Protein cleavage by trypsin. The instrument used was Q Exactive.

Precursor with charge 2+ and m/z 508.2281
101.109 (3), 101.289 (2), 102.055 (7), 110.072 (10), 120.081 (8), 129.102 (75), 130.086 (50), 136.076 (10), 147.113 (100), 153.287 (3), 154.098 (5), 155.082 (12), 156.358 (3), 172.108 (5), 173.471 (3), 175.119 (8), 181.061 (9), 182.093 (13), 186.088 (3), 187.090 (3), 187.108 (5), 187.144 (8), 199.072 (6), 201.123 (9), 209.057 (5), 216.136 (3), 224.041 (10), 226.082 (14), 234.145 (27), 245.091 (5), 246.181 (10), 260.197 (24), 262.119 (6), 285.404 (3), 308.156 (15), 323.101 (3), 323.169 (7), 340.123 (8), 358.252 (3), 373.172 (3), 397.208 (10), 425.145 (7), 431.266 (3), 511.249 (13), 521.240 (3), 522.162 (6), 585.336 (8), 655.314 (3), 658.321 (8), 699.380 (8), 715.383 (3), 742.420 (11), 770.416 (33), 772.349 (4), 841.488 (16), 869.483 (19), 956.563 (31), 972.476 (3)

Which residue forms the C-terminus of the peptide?
K, that is, lysine.

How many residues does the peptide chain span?
Length: 8 residues.

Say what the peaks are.
y1 147.113 | y2 234.145 | y3 397.208 | y4 511.249 | y5 658.321 | y1-H2O 129.102 | y1-NH3 130.086 | y2-H2O 216.136 | b2-H2O 226.082 | b3-H2O 340.123 | a1 102.055 | immonium K 101.109 | immonium F 120.081 | immonium Y 136.076

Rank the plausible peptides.
ENNFNYSK
Confidence: 0.99

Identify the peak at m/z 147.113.
For m/z 147.113, the assignment is y1: the last residue (K), charge 1+.

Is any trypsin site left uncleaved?
It has none.

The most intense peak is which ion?
The peak at m/z 147.113 is the ion y1, which here means the last residue (K), charge 1+.

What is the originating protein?
Uncharacterized protein YvyG (yvyG, P39808), residues 134 to 141.